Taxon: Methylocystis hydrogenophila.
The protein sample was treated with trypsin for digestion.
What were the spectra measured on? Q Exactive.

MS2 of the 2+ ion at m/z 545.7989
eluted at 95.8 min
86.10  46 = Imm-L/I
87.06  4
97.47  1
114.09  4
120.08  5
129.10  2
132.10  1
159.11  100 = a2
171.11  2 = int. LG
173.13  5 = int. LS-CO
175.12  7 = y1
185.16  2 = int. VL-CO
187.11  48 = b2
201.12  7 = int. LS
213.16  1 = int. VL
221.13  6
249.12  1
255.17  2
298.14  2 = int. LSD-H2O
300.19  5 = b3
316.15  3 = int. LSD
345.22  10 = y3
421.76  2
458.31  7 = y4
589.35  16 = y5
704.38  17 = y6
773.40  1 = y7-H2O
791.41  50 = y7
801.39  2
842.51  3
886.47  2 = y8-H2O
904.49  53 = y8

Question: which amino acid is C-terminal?
Residue: arginine (R).

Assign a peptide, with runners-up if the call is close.
SVLSDMLGLR
Est. probability: 99%

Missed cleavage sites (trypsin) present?
Zero.

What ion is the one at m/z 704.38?
Ion: y6. m/z: 704.38. Corresponds to the last 6 residues (DMLGLR), charge 1+.